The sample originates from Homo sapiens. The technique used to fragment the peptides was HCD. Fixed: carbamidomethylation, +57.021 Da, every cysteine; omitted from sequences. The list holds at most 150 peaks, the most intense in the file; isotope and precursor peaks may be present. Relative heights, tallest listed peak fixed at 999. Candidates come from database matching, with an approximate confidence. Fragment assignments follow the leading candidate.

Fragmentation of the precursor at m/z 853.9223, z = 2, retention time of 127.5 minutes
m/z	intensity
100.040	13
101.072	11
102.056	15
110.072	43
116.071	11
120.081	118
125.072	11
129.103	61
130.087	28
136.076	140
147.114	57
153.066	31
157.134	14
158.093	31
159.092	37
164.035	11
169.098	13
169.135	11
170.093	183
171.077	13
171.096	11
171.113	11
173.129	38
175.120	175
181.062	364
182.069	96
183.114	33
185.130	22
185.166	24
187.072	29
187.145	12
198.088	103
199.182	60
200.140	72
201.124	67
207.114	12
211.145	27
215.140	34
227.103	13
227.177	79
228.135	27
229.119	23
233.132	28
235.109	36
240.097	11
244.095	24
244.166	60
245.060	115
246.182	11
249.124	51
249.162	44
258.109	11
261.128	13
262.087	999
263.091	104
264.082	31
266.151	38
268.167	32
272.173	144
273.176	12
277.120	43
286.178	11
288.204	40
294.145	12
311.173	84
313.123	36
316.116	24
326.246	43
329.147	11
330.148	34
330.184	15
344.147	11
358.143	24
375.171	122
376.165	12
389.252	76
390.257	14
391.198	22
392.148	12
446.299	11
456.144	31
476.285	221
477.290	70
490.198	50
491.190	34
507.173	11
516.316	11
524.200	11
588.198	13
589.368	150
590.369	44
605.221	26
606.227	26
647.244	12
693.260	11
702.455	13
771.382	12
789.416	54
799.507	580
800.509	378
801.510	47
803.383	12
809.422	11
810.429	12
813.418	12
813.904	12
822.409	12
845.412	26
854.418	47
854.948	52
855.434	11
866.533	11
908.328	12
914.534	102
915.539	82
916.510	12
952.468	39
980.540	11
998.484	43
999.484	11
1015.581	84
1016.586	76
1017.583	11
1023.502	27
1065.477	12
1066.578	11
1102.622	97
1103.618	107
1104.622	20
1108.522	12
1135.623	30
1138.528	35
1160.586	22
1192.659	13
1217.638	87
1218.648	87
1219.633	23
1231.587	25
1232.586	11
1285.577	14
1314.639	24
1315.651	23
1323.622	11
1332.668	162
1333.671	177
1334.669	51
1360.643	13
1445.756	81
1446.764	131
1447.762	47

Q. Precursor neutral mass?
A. Subtract 1.00728 from the m/z and multiply the result by 2: 1705.830 Da.

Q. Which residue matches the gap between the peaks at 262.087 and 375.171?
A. A residue mass of 113.084, that of leucine or isoleucine (L/I), matches the observed gap of 113.084.

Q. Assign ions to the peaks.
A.
- 175.120: y1
- 288.204: y2
- 389.252: y3
- 476.285: y4
- 589.368: y5
- 702.455: y6
- 799.507: y7
- 914.534: y8
- 1015.581: y9
- 1102.622: y10
- 1217.638: y11
- 1332.668: y12
- 1445.756: y13
- 262.087: b2
- 375.171: b3
- 490.198: b4
- 605.221: b5
- 908.328: b8
- 158.093: y1-NH3
- 198.088: b2-CH4SO
- 245.060: b2-NH3
- 311.173: b3-CH4SO
- 358.143: b3-NH3
- 588.198: b5-NH3
- 845.412: parent-NH3++
- 173.129: internal-LS-CO
- 183.114: internal-LS-H2O
- 187.145: internal-TI-CO
- 199.182: internal-IL-CO
- 201.124: internal-LS
- 211.145: internal-PI
- 215.140: internal-TI
- 227.177: internal-IL
- 229.119: internal-ID
- 233.132: internal-M[Oxidation]I-CO
- 261.128: internal-M[Oxidation]I
- 344.147: internal-IDD
- 263.091: b2 iso1
- 390.257: y3 iso1
- 477.290: y4 iso1
- 590.369: y5 iso1
- 800.509: y7 iso1
- 801.510: y7 iso2
- 915.539: y8 iso1
- 1016.586: y9 iso1
- 1017.583: y9 iso2
- 1103.618: y10 iso1
- 1104.622: y10 iso2
- 1218.648: y11 iso1
- 1333.671: y12 iso1
- 1334.669: y12 iso2
- 1446.764: y13 iso1
- 1447.762: y13 iso2

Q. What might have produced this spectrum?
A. NM[Oxidation]IDDSTDPILSTIR
Reliability: very high
Close rivals: none

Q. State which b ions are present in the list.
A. b2, b3, b4, b5 and b8.

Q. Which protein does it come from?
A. Glycogen [starch] synthase, liver (GYS2, P54840), residues 447 to 461.

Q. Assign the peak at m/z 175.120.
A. m/z 175.120: y1, the last residue (R), charge 1+.

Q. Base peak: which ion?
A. Assignment for m/z 262.087: b2, i.e. the first 2 residues (NM), charge 1+.